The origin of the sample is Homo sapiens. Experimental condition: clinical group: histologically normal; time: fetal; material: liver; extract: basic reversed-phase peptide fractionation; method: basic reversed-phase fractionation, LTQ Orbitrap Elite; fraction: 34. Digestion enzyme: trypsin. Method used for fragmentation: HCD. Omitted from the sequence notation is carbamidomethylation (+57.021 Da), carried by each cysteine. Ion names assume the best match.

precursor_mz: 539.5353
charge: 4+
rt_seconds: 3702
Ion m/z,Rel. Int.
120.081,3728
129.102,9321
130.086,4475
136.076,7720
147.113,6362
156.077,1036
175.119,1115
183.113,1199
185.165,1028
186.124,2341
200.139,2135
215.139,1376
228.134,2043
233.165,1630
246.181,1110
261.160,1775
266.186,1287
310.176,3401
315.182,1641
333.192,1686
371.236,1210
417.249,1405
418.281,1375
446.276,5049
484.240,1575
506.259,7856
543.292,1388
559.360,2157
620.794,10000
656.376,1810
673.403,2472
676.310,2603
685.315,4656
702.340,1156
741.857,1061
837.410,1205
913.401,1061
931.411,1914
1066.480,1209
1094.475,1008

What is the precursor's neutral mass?
Neutral mass: 2154.112 Da; formula: (m/z − 1.00728) × 4.

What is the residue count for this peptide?
19 residues.

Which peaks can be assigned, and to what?
147.113	y1
310.176	y2
484.240	y4
506.259	y8(2+)
620.794	y11(2+)
685.315	y12(2+)
741.857	y13(2+)
186.124	b2
333.192	b3
446.276	b4
559.360	b5
673.403	b6
129.102	y1-18
130.086	y1-17
676.310	y12-18(2+)
315.182	b3-18
656.376	b6-17
418.281	a4
200.139	int(IN-28)
228.134	int(IN)
233.165	int(FL-28)
261.160	int(FL)
120.081	imm. F
136.076	imm. Y

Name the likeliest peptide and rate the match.
- GKFLINLEGGDIREESSYK (confidence 0.99)

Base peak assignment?
The ion at m/z 620.794 is y11(2+), corresponding to the last 11 residues (GGDIREESSYK), charge 2+.

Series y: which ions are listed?
y1, y2, y4, y8, y11, y12 and y13.

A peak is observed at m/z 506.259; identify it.
m/z 506.259 is due to y8(2+), that is, the last 8 residues (IREESSYK), charge 2+.

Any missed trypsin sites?
The missed-cleavage count is 2, with no cut after K2 and R13.